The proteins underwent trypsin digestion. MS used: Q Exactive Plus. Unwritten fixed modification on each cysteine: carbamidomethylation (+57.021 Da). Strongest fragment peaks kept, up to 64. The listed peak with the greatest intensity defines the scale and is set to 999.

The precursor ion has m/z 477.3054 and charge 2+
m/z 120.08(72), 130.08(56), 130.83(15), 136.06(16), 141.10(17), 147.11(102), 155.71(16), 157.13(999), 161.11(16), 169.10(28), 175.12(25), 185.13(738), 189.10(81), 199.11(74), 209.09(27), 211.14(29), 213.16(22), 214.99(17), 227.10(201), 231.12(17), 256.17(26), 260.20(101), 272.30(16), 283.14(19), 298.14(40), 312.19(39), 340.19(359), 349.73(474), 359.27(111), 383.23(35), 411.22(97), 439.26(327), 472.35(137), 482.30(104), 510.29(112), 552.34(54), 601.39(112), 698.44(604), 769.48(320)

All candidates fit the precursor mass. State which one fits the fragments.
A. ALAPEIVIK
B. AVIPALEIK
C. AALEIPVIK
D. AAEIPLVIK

Pick A, ALAPEIVIK. b and y ions matched in the spectrum: 10 for A, 2 for B, 6 for C and 4 for D.

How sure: 0.99
Assigned peaks: 130.08 y1-NH3, 141.10 internal AP-CO, 147.11 y1, 157.13 a2, 169.10 internal AP, 185.13 b2, 199.11 internal PE-CO, 209.09 internal PE-H2O, 213.16 internal IV, 227.10 internal PE, 256.17 b3, 260.20 y2, 298.14 internal APE, 340.19 internal PEI, 349.73 y6 2+, 359.27 y3, 411.22 internal LAPE, 439.26 internal PEIV, 472.35 y4, 552.34 internal PEIVI, 601.39 y5, 698.44 y6, 769.48 y7